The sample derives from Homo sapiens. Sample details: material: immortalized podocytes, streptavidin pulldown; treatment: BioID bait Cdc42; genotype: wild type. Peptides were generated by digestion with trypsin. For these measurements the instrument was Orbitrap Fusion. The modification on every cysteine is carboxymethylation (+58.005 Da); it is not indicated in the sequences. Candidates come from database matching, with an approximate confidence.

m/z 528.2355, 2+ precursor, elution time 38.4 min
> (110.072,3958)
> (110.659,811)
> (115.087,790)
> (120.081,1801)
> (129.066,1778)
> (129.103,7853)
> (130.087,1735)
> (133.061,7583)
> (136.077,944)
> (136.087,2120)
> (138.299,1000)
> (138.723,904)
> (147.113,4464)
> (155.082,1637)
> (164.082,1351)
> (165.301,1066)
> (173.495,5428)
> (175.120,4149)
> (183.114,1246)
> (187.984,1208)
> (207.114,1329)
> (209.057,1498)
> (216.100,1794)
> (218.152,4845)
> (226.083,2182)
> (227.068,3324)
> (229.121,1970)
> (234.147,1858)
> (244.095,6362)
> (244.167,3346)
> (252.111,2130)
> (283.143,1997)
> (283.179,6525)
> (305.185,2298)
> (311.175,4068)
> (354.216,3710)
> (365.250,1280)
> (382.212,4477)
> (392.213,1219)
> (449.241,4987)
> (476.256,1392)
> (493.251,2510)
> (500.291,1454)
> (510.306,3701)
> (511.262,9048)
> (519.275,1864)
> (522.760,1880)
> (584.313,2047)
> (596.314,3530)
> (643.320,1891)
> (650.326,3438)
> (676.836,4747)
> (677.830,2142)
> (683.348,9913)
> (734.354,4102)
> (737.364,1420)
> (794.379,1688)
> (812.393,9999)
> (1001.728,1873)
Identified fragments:
- 812.393: y8
- 683.348: y7
- 129.103: y1-18
- 244.095: b2
- 449.241: y5
- 147.113: y1
- 596.314: y6
- 227.068: b2-17
- 305.185: y3
- 226.083: b2-18
- 234.147: y2
- 120.081: immonium F
- 216.100: a2
- 130.087: y1-17
- 794.379: y8-18
- 392.213: y4
Proposed peptide: DQESFGSASK [confident, 99%]
Elemental formula: C43H66N12O19
Calculated mass: 1054.4567 Da
Bonds covered: 8 of 9
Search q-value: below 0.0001
Source protein: Intersectin-2 (ITSN2, Q9NZM3)
Residues: 1038-1047
Neutral mass: 1054.456 Da